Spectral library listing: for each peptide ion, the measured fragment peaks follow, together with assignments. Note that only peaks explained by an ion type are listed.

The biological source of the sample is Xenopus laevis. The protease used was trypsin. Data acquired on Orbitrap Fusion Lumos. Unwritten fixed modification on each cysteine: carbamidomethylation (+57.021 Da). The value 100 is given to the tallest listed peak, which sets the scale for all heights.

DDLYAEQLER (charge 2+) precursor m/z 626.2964
(136.076 | 90) (imm(Y))
(175.119 | 59) (y1)
(201.123 | 20) (int. DL-CO)
(203.066 | 30) (a2)
(207.112 | 15) (int. YA-CO)
(229.118 | 16) (int. DL)
(231.061 | 100) (b2)
(235.107 | 11) (int. YA)
(249.160 | 30) (int. LY-CO)
(277.155 | 11) (int. LY)
(304.161 | 16) (y2)
(316.150 | 28) (a3)
(344.146 | 80) (b3)
(417.245 | 18) (y3)
(545.302 | 19) (y4)
(674.344 | 49) (y5)
(745.384 | 85) (y6)
(908.445 | 49) (y7)
Assignment confidence: 99%

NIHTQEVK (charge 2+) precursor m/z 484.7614
(102.055 | 2) (imm(E))
(110.071 | 25) (imm(H))
(129.102 | 27) (y1-H2O)
(130.086 | 23) (y1-NH3)
(147.113 | 43) (y1)
(200.139 | 100) (a2)
(211.107 | 2) (b2-NH3)
(228.135 | 8) (b2)
(228.170 | 3) (y2-H2O)
(230.113 | 3) (int. TQ)
(239.115 | 6) (int. HT)
(246.182 | 34) (y2)
(251.149 | 2) (int. IH)
(347.184 | 8) (b3-H2O)
(348.168 | 2) (b3-NH3)
(357.217 | 2) (y3-H2O)
(359.157 | 4) (int. TQE)
(362.195 | 4) (y6-H2O 2+)
(365.194 | 8) (b3)
(371.200 | 6) (y6 2+)
(375.225 | 2) (y3)
(476.250 | 3) (prec-NH3 2+)
(496.217 | 6) (int. HTQE)
(503.284 | 3) (y4)
(576.287 | 1) (b5-H2O)
(577.276 | 3) (b5-NH3)
(594.299 | 2) (b5)
(604.334 | 13) (y5)
(741.392 | 19) (y6)
Assignment confidence: 99%

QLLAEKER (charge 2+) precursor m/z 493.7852
(101.071 | 19) (a1)
(102.054 | 5) (imm(E))
(112.087 | 8) (imm(R-NH3))
(175.119 | 49) (y1)
(201.088 | 8) (int. AE)
(214.155 | 100) (a2)
(224.139 | 66) (b2-H2O)
(225.122 | 11) (b2-NH3)
(242.150 | 39) (b2)
(304.162 | 22) (y2)
(337.224 | 13) (b3-H2O)
(338.208 | 26) (b3-NH3)
(355.231 | 13) (b3)
(432.256 | 25) (y3)
(484.781 | 16) (prec-H2O 2+)
(561.304 | 19) (y4)
(632.337 | 46) (y5)
(745.421 | 54) (y6)
Assignment confidence: 99%